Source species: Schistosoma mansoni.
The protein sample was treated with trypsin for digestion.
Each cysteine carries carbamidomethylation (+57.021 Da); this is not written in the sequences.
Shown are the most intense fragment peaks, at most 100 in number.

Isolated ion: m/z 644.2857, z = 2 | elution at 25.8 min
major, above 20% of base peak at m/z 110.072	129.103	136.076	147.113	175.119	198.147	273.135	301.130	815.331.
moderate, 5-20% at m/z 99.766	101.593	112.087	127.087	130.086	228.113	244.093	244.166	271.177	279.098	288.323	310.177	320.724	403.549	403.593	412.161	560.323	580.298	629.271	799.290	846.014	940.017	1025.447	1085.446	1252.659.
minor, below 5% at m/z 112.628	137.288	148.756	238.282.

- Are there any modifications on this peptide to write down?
  No, there is none to report.

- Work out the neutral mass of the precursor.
  The expression (m/z − 1.00728) × 2 evaluates to 1286.557 Da.

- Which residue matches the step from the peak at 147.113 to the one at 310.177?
  The residue matching the gap of 163.064 is tyrosine (Y), residue mass 163.063.

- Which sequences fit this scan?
  HYEQAADYYK (99%)

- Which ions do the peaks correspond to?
  H immonium = 110.072 | Y immonium = 136.076 | y1-H2O = 129.103 | b2 = 301.130 | y1 = 147.113 | a2 = 273.135 | b7 = 815.331 | y1-NH3 = 130.086 | b5 = 629.271 | b3-H2O = 412.161 | internal-DY = 279.098 | y2 = 310.177